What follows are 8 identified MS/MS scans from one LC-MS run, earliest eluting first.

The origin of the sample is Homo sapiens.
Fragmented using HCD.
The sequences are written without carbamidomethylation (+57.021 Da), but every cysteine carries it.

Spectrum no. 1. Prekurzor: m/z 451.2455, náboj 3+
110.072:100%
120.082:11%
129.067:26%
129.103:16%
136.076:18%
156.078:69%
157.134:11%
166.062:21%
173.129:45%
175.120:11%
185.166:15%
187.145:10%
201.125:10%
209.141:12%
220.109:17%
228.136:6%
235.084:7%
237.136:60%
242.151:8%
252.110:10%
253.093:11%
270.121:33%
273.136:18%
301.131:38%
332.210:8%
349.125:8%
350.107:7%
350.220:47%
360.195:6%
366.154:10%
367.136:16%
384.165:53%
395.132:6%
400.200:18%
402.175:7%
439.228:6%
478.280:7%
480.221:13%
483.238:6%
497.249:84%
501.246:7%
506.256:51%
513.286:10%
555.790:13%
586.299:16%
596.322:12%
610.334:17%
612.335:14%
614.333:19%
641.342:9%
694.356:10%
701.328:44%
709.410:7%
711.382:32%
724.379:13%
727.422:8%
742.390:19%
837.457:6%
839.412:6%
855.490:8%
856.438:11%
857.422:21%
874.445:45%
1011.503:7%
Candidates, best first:
  GAIVHYTILNNH, 99%
Molecular formula: C61H94N18O17
Assignments:
y1: 156.08
y2: 270.12
y3: 384.17
y4: 497.25
y5: 610.33
y6: 711.38
y7: 874.45
y8: 1011.50
y8^2: 506.26
y9^2: 555.79
y10^2: 612.34
b2: 129.07
b3: 242.15
b5: 478.28
b6: 641.34
b7: 742.39
y2-H2O: 252.11
y2-NH3: 253.09
y3-H2O: 366.15
y3-NH3: 367.14
y4-NH3: 480.22
y6-NH3: 694.36
y7-H2O: 856.44
y7-NH3: 857.42
b7-H2O: 724.38
internal VH-CO: 209.14
internal LN: 228.14
internal VH: 237.14
internal HY-CO: 273.14
internal HY: 301.13
internal IVH: 350.22
internal VHY: 400.20
internal VHYT: 501.25
internal IVHY: 513.29
imm. H: 110.07
imm. Y: 136.08

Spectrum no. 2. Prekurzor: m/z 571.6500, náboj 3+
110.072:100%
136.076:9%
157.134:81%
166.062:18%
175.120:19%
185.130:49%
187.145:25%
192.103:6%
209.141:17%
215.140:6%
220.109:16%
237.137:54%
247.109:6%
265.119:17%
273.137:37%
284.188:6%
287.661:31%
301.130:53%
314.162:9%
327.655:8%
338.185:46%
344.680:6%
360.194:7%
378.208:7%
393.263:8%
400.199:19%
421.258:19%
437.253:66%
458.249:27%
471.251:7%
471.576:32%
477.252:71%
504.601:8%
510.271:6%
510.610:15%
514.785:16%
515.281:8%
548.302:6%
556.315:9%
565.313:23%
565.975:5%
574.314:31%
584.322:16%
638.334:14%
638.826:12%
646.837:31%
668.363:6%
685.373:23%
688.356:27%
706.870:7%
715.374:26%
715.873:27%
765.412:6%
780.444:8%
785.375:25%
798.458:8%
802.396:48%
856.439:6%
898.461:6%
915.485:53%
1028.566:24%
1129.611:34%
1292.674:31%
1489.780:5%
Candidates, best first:
  AIVHYTILNNHVYR, 99%
Molecular formula: C79H121N23O20
Assignments:
y1: 175.12
y2: 338.19
y3: 437.25
y4: 574.31
y4^2: 287.66
y5: 688.36
y5^2: 344.68
y6: 802.40
y7: 915.49
y7^2: 458.25
y8: 1028.57
y8^2: 514.79
y9: 1129.61
y9^2: 565.31
y10: 1292.67
y10^2: 646.84
y11^2: 715.37
y11^3: 477.25
b2: 185.13
b4: 421.26
b5: 584.32
b6: 685.37
b7: 798.46
y6-NH3: 785.38
y7-NH3: 898.46
y9-H2O^2: 556.32
y10-NH3^2: 638.33
y11-NH3^2: 706.87
b7-H2O: 780.44
a2: 157.13
a4: 393.26
prec-NH3^3: 565.98
internal TI-CO: 187.15
internal VH-CO: 209.14
internal TI: 215.14
internal VH: 237.14
internal YT-H2O: 247.11
internal YT: 265.12
internal HY-CO: 273.14
internal HY: 301.13
internal VHY: 400.20
imm. H: 110.07
imm. Y: 136.08
y11^2 iso1: 715.87

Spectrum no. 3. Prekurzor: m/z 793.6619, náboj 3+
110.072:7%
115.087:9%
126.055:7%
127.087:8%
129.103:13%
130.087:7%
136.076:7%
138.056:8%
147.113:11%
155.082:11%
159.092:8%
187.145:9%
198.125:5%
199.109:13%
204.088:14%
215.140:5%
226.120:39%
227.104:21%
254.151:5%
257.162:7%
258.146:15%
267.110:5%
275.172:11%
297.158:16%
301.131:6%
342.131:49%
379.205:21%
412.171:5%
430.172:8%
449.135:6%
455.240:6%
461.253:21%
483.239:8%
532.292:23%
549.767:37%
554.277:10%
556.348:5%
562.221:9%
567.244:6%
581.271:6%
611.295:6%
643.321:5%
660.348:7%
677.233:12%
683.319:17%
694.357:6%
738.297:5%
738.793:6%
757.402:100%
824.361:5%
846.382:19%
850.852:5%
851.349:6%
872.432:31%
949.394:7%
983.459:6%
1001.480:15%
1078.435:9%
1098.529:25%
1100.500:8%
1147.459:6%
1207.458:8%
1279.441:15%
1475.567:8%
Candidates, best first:
  (+43.01)-PVYHEYCECPEDPQAWQK, 90%
Molecular formula: C104H143N27O34S2
Assignments:
y1: 147.11
y2: 275.17
y3: 461.25
y4: 532.29
y5: 660.35
y6: 757.40
y6^2: 379.21
y7: 872.43
y8: 1001.48
y9: 1098.53
y9^2: 549.77
y1-H2O: 129.10
y1-NH3: 130.09
y2-H2O: 257.16
y2-NH3: 258.15
y5-NH3: 643.32
y8-H2O: 983.46
internal PQ-CO: 198.13
internal PE-CO: 199.11
internal PQ: 226.12
internal PE: 227.10
internal HE: 267.11
internal PQA: 297.16
internal YH: 301.13
internal PED: 342.13
internal YHE: 430.17
internal PQAW: 483.24
internal PEDPQ: 567.24
internal PQAWQ: 611.30
imm. H: 110.07
imm. Y: 136.08
imm. W: 159.09

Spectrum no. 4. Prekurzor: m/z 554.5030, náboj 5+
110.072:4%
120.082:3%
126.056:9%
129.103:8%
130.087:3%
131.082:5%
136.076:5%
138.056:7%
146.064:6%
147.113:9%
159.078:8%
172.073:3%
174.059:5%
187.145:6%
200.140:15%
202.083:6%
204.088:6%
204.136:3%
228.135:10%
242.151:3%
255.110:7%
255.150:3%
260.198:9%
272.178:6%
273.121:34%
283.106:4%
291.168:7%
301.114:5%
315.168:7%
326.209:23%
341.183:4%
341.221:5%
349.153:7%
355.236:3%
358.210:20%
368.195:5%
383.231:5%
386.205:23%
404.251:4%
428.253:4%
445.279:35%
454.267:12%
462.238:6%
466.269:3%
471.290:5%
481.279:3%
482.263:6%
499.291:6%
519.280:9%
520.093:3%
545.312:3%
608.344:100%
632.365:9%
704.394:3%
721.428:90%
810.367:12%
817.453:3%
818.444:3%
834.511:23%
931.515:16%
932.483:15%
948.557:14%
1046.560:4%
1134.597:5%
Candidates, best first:
  (+43.01)-CPPCRALLPELRRASNLLYGQLK, 90%
Molecular formula: C120H202N38O33S2
Assignments:
y1: 147.11
y2: 260.20
y4: 445.28
y5: 608.34
y6: 721.43
y7: 834.51
y8: 948.56
y1-H2O: 129.10
y1-NH3: 130.09
y4-NH3: 428.25
y8-NH3^2: 466.27
internal AS-CO: 131.08
internal AS: 159.08
internal NL-CO: 200.14
internal SN: 202.08
internal NL: 228.14
internal QL: 242.15
internal ASN-H2O: 255.11
internal ASN: 273.12
internal SNL: 315.17
internal NLL: 341.22
internal YGQ: 349.15
internal ASNL: 386.21
internal LYGQ: 462.24
imm. Y: 136.08

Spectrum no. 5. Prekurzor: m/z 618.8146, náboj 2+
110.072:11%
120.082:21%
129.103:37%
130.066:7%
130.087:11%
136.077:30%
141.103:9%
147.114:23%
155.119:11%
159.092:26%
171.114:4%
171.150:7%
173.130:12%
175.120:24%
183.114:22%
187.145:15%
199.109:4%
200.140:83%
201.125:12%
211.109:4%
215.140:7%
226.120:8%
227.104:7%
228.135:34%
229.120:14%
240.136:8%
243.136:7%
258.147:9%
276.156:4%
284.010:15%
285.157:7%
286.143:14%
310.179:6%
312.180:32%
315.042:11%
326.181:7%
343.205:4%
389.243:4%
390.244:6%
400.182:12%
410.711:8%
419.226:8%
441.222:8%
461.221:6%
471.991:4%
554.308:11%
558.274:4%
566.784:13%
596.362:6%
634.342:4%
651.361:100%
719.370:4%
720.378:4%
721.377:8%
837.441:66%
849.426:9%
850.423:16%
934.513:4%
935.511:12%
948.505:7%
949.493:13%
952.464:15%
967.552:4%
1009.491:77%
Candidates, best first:
  NLGDWPLEHR, 99%
Molecular formula: C55H81N17O16
Assignments:
y1: 175.12
y2: 312.18
y3: 441.22
y4: 554.31
y5: 651.36
y5^2: 326.18
y6: 837.44
y6^2: 419.23
y7: 952.46
y8: 1009.49
b2: 228.14
b3: 285.16
b4: 400.18
y6-NH3^2: 410.71
b2-NH3: 211.11
a2: 200.14
internal LG: 171.11
internal LE-CO: 215.14
internal LE: 243.14
internal LGD: 286.14
imm. H: 110.07
imm. W: 159.09

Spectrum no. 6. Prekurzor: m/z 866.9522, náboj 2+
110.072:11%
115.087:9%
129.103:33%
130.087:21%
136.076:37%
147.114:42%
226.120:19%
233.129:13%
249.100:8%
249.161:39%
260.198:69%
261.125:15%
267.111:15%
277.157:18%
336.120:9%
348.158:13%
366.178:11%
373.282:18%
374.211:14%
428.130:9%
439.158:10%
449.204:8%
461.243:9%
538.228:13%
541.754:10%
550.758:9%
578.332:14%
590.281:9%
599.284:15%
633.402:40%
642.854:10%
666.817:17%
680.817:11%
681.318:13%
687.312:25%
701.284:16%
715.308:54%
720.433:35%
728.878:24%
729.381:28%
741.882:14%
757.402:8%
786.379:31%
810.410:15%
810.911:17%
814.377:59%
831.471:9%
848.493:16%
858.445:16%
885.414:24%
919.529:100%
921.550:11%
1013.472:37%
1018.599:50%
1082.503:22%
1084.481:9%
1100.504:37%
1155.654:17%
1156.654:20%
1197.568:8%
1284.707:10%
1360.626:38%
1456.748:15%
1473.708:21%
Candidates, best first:
  LYGDEHVAQSPYILK, 99%
Molecular formula: C80H121N19O24
Assignments:
y1: 147.11
y2: 260.20
y3: 373.28
y5: 633.40
y6: 720.43
y7: 848.49
y8: 919.53
y9: 1018.60
y10: 1155.65
y10^2: 578.33
y11: 1284.71
y11^2: 642.85
y13: 1456.75
y13^2: 728.88
y14^2: 810.41
b2: 277.16
b4: 449.20
b6: 715.31
b7: 814.38
b8: 885.41
b9: 1013.47
b10: 1100.50
b10^2: 550.76
b11: 1197.57
b11^2: 599.28
b12: 1360.63
b12^2: 680.82
b13: 1473.71
y1-H2O: 129.10
y1-NH3: 130.09
y7-NH3: 831.47
b10-H2O: 1082.50
b10-H2O^2: 541.75
b11-H2O^2: 590.28
a2: 249.16
a6: 687.31
a7: 786.38
prec-NH3^2: 858.45
internal PY-CO: 233.13
internal EH-H2O: 249.10
internal PY: 261.13
internal EH: 267.11
internal YGD: 336.12
internal SPY: 348.16
internal EHV: 366.18
internal PYI: 374.21
internal GDEH: 439.16
internal SPYI: 461.24
imm. H: 110.07
imm. Y: 136.08
b12^2 iso1: 681.32
y13^2 iso1: 729.38
y14^2 iso1: 810.91
y10 iso1: 1156.65

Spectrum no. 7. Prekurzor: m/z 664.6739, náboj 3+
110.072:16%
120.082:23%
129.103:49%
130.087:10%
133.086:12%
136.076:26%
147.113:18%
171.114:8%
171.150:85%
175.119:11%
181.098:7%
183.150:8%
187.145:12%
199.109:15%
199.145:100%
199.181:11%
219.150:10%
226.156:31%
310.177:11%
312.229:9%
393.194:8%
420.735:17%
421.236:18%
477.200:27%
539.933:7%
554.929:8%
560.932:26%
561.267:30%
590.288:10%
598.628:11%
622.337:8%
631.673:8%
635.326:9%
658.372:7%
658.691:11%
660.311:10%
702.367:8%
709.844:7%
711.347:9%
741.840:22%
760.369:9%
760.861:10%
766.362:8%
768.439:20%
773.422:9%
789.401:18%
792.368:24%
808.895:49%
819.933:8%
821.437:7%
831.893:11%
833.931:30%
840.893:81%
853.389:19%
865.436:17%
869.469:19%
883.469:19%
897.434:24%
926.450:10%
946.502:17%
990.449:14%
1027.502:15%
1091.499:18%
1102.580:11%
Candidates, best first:
  VVLPTYDITHSMLEAM(+15.99)R, 98%
Molecular formula: C87H142N22O27S2
Assignments:
y1: 175.12
y3: 393.19
y5: 635.33
y6: 766.36
y7: 853.39
y8: 990.45
y9: 1091.50
y11^2: 660.31
y12^2: 741.84
y13^2: 792.37
y14^2: 840.89
y14^3: 560.93
y15^2: 897.43
y15^3: 598.63
b2: 199.15
b3: 312.23
y6-CH4SO: 702.37
y7-CH4SO: 789.40
y8-CH4SO: 926.45
y9-CH4SO: 1027.50
y12-CH4SO^2: 709.84
y13-CH4SO^2: 760.37
y14-CH4SO^2: 808.90
y14-H2O^2: 831.89
y15-CH4SO^2: 865.44
a2: 171.15
internal PT-CO: 171.11
internal PT-H2O: 181.10
internal PT: 199.11
internal PTYD: 477.20
internal PTYDI: 590.29
imm. H: 110.07
imm. Y: 136.08
y14^3 iso1: 561.27

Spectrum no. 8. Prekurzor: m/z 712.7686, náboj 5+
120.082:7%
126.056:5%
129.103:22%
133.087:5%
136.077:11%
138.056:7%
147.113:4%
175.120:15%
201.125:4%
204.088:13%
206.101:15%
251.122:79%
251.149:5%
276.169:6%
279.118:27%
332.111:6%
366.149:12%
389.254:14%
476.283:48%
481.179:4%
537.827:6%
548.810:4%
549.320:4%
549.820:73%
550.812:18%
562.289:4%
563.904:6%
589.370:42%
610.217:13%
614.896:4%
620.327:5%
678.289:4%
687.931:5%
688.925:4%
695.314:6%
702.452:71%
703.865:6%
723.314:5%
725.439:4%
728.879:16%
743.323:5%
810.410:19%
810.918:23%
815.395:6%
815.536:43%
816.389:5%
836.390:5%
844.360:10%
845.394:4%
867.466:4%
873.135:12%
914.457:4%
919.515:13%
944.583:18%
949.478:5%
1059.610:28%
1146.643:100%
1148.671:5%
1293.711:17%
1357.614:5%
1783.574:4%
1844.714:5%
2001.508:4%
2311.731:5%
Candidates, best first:
  (+43.01)-LNNHVYRRSLGKYTDFKMFSDEILLSLTR, 90%
Molecular formula: C159H251N45O46S
Assignments:
y1: 175.12
y2: 276.17
y3: 389.25
y4: 476.28
y5: 589.37
y6: 702.45
y7: 815.54
y8: 944.58
y9: 1059.61
y10: 1146.64
y11: 1293.71
y12-H2O^2: 703.87
a1: 129.10
internal SL: 201.13
internal MF-CO: 251.12
internal MF: 279.12
internal SDE: 332.11
internal MFS: 366.15
internal MFSD: 481.18
imm. F: 120.08
imm. Y: 136.08